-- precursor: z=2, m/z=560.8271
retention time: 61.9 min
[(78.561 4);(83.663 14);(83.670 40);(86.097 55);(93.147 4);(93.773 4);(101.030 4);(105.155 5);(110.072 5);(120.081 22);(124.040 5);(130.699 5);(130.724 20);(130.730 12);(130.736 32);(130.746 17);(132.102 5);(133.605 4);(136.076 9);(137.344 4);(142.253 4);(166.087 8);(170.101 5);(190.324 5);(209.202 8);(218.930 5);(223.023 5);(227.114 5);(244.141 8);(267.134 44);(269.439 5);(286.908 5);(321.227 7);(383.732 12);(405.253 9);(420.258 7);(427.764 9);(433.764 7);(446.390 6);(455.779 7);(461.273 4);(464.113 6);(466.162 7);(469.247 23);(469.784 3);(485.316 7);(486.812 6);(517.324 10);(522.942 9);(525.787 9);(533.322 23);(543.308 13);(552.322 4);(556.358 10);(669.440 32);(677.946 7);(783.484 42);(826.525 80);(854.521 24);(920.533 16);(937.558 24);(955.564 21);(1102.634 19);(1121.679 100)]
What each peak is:
a8: 826.525
Imm-L/I: 86.097
y2: 267.134
b7: 783.484
b6: 669.440
b9-18: 937.558
b8: 854.521
Imm-F: 120.081
b9: 955.564
b7-17^2+: 383.732
b5: 556.358
b8^2+: 427.764
b2: 244.141
y1: 166.087
b4: 485.316
b2-17: 227.114
What it could be:
1) SRLKALNATF | 99%
Formula: C50H85N15O14; Precursor mass error: -0.4 ppm; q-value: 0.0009; Source protein: Sorting nexin-4 (SNX4, O95219); Residues: 202-211; Protein's organism: Homo sapiens; Order taken from the database: S1-R2, L3-K4

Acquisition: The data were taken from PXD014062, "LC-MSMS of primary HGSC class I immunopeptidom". Sample: Homo sapiens. Sample conditions: material: ovarian tumor tissue; clinical group: high-grade serous ovarian carcinoma; extract: MHC class I immunoprecipitated peptides (W6/32). The workflow contained no protease digestion step. MS used: Q Exactive HF.